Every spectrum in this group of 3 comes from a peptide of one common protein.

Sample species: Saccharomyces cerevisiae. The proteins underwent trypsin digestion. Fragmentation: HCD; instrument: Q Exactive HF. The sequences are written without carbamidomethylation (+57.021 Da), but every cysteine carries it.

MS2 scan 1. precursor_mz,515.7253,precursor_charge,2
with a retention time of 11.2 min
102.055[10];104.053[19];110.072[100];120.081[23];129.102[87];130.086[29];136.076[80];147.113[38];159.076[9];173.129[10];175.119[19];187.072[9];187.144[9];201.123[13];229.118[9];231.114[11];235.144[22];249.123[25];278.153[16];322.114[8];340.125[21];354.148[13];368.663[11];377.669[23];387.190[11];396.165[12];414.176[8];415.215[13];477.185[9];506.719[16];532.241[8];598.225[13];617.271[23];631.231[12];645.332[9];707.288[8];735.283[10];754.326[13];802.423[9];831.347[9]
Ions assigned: 102.055: a1, 104.053: Imm-M, 110.072: Imm-H, 120.081: Imm-F, 129.102: y1-H2O, 130.086: y1-NH3, 147.113: y1, 249.123: a2, 278.153: y2, 322.114: int HSD-H2O, 340.125: int HSD, 368.663: y6-H2O++, 377.669: y6++, 396.165: b3-H2O, 414.176: b3, 415.215: y3, 477.185: int HSDH, 506.719: prec-H2O++, 598.225: b5-H2O, 617.271: y5, 735.283: b6-H2O, 754.326: y6
Rank 1: EFHSDHMK - 99%

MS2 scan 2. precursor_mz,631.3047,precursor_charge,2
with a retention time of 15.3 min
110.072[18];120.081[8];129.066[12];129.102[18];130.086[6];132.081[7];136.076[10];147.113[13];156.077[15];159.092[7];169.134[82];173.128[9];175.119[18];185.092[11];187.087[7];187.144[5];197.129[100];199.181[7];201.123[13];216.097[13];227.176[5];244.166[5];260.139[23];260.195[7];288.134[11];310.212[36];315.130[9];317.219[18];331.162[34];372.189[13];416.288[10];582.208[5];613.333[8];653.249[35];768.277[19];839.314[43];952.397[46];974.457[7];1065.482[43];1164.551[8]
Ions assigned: 169.134: a2, 175.119: y1, 197.129: b2, 199.181: int IL-CO, 227.176: int IL, 310.212: b3, 582.208: y4, 653.249: y5, 768.277: y6, 839.314: y7, 952.397: y8, 1065.482: y9, 1164.551: y10
Rank 1: PVILADACCSR - 99%

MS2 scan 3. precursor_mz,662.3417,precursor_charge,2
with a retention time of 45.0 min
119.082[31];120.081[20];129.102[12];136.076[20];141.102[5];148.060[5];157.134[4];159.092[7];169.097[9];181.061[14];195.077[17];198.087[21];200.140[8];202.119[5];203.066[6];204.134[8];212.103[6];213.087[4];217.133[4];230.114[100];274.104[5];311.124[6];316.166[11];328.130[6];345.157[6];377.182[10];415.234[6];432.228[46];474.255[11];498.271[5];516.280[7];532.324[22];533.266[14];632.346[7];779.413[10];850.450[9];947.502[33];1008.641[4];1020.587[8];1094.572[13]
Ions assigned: 120.081: Imm-F, 129.102: y1-H2O, 141.102: int PA-CO, 169.097: int PA, 202.119: a2, 204.134: y2, 212.103: b2-H2O, 213.087: b2-NH3, 230.114: b2, 316.166: int FPA, 377.182: b3, 415.234: int PAFV, 432.228: y4, 474.255: y9++, 516.280: int PAFVT, 632.346: y6, 779.413: y7, 850.450: y8, 947.502: y9, 1094.572: y10
Rank 1: TQFPAFVTPMGK - 99%

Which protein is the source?
Pyruvate decarboxylase isozyme 1 (PDC1, P06169).

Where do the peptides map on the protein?
PVILADACCSR (214-224), TQFPAFVTPMGK (238-249), EFHSDHMK (308-315).

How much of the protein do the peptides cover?
The coverage comes to 31 of 563 residues, or 6%.